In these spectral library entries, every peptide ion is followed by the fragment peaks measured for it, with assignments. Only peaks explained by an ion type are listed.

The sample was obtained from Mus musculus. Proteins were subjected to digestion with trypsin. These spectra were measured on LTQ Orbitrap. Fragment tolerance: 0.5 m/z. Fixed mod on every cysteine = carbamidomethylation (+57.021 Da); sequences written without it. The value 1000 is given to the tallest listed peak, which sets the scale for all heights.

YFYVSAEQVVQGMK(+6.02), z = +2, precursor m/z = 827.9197
452.06, 272 = y4-17
469.11, 399 = y4
568.39, 289 = y5
573.00, 328 = b4
667.33, 545 = y6
818.72, 690 = p-18(2+)
924.38, 607 = y8
988.12, 288 = b8
995.49, 495 = y9
1082.41, 1000 = y10
1087.14, 397 = b9
1186.28, 459 = b10
1314.33, 287 = b11
1344.42, 498 = y12
1502.55, 537 = b13
Match confidence: very strong, 99%

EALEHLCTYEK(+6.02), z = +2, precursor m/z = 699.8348
478.83, 25 = y7(2+)
546.29, 15 = y4
562.29, 19 = b5-18
580.26, 16 = b5
599.75, 52 = y9(2+)
675.32, 29 = b6-18
690.84, 1000 = p-18(2+)
819.44, 48 = y6
954.48, 11 = b8
956.44, 84 = y7
1085.53, 34 = y8
1228.54, 18 = b10-18
1246.68, 25 = b10
Match confidence: very strong, 99%